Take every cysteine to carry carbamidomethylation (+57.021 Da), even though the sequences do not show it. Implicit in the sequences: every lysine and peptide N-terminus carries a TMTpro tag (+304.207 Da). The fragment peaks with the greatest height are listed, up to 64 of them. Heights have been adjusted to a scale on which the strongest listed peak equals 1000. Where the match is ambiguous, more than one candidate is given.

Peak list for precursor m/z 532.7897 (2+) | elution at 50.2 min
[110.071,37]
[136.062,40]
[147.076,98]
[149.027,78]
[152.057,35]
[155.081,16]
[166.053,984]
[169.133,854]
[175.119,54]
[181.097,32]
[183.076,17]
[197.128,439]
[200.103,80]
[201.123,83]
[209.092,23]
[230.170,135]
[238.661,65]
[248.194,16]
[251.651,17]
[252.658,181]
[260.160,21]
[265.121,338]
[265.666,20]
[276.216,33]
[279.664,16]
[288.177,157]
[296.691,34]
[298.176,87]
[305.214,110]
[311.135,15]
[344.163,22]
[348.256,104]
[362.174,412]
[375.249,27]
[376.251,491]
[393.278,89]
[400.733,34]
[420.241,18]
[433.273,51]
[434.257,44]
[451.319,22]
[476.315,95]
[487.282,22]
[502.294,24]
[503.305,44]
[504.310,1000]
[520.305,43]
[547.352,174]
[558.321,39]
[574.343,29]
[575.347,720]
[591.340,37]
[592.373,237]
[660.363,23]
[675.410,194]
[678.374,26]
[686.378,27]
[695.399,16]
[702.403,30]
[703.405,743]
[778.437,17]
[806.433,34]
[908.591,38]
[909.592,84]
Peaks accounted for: 166.053: y1 +M[Oxidation]; 265.121: y2 +V; 362.174: y3 +P; 376.251: b1 +A; 504.310: b2 +Q; 575.347: b3 +A; 703.405: b4 +Q; 201.123: y2-CH4SO; 298.176: y3-CH4SO; 344.163: y3-H2O; 487.282: b2-NH3; 558.321: b3-NH3; 686.378: b4-NH3; 348.256: a1; 476.315: a2; 547.352: a3; 675.410: a4; 169.133: internal-PV-CO; 197.128: internal-PV; 200.103: internal-QA; 305.214: whole tag
What it could be: {"AQAQPVM[Oxidation]": "99%"}
Modifications: oxidation on M7; Molecular formula: C39[13C]7H78N10[15N]2O14S; Theoretical neutral mass: 1063.5657 Da; Precursor error: -0.8 ppm; Share of listed intensity explained: 77%; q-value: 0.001; Source protein: ATP synthase peripheral stalk subunit b, mitochondrial (ATP5PB, P24539); Residues: 250-256; Organism: Homo sapiens; Neutral mass: 1063.565 Da; Residues whose order the peaks leave open: none

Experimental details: Derived from Homo sapiens. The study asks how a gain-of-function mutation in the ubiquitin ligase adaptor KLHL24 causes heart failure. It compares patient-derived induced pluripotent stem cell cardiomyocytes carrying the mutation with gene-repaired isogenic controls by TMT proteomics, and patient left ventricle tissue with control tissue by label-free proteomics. Digestion protease: trypsin. Which instrument and fragmentation? Orbitrap Exploris 480 and HCD.